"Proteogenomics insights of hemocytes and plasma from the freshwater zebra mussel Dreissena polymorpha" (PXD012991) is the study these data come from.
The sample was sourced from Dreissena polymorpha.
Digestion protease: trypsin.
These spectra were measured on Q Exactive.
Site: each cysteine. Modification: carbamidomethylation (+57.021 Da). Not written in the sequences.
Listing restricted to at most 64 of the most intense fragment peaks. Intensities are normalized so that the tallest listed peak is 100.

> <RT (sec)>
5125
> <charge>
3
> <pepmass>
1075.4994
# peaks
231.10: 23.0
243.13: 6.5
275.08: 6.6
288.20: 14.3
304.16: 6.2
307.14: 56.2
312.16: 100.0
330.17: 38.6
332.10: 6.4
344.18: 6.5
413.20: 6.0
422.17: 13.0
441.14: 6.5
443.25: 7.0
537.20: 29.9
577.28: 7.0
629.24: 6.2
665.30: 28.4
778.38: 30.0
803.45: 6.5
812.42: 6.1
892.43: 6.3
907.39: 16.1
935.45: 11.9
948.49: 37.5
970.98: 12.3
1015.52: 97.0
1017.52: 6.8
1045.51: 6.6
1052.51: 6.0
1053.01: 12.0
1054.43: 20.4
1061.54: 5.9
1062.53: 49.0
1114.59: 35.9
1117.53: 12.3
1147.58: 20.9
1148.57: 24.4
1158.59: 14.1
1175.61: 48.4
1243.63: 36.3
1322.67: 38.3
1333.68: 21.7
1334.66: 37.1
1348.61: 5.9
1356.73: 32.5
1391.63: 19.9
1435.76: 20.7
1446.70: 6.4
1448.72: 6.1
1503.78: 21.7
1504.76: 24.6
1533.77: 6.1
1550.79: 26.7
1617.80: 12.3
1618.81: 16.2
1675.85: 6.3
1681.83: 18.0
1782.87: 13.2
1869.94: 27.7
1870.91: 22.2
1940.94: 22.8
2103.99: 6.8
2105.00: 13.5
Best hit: VTELSGCNMEYASTMDLFLNGLLKDDCK (prob. 90%)
Chemical formula: C136H218N34O48S4
Calculated monoisotopic mass: 3223.4546 Da
Share of listed intensity explained: 58%
Cleavages seen: 18 of 27
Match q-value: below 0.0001
Source protein: Secreted protein (DPMN_060405, A0A9D4C560)
Position in protein: 363-390
Protein's organism: Dreissena polymorpha
Observed mass: 3223.476 Da
Annotated peaks:
307.14 y2 +CK
422.17 y3 +D
537.20 y4 +D
665.30 y5 +K
778.38 y6 +L
948.49 y8 +GL
1062.53 y9 +N
1175.61 y10 +L
1322.67 y11 +F
1435.76 y12 +L
1550.79 y13 +D
1681.83 y14 +M
1782.87 y15 +T
1869.94 y16 +S
935.45 y16++
1940.94 y17 +A
970.98 y17++
2103.99 y18 +Y
1052.51 y18++
1391.63 y24++
330.17 b3 +VTE
443.25 b4 +L
1045.51 y9-NH3
1158.59 y10-NH3
1533.77 y13-NH3
312.16 b3-H2O
231.10 internal-TE
243.13 internal-EL
275.08 internal-CN
332.10 internal-GCN
344.18 internal-TEL
1053.01 y18++ isotope
2105.00 y18 isotope